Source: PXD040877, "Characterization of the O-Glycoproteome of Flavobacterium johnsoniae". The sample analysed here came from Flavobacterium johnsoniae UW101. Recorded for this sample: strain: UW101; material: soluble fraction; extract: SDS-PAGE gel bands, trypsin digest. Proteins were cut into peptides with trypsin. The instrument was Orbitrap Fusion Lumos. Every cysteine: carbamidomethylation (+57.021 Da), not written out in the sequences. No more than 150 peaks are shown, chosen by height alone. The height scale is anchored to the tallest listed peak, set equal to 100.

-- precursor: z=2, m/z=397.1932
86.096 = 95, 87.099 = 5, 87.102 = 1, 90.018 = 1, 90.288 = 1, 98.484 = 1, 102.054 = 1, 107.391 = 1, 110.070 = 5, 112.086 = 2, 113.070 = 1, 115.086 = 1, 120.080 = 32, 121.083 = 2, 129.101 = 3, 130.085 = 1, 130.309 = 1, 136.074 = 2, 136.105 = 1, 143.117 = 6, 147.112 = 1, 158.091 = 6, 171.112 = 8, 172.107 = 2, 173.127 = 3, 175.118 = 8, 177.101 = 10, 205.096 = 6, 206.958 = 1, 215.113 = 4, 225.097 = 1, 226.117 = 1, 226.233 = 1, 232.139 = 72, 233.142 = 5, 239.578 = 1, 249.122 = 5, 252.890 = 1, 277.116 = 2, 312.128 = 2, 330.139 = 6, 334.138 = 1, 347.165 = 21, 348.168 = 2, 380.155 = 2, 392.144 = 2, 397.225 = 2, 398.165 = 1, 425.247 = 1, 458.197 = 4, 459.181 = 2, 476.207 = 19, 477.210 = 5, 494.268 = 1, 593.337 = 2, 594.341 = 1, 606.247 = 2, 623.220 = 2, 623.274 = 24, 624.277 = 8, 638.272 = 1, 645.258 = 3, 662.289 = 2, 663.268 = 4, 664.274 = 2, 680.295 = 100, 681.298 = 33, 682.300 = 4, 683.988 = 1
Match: IGFEDGR (very high, 99%)
Mods: none
Backbone bonds with an ion: 6 of 6
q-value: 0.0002
Order not fixed by the main ion series: none
What each peak is:
  86.096 imm. L/I
  87.099 imm. L/I iso1
  102.054 imm. E
  112.086 imm. R-NH3
  120.080 imm. F
  121.083 imm. F iso1
  143.117 a2
  158.091 y1-NH3
  171.112 b2
  175.118 y1
  177.101 internal GF-CO
  205.096 internal GF
  215.113 y2-NH3
  232.139 y2
  233.142 y2 iso1
  249.122 internal FE-CO
  277.116 internal FE
  330.139 y3-NH3
  334.138 internal GFE
  347.165 y3
  348.168 y3 iso1
  392.144 internal FED
  458.197 y4-H2O
  459.181 y4-NH3
  476.207 y4
  477.210 y4 iso1
  606.247 y5-NH3
  623.274 y5
  624.277 y5 iso1
  662.289 y6-H2O
  663.268 y6-NH3
  664.274 y6-NH3 iso1
  680.295 y6
  681.298 y6 iso1
  682.300 y6 iso2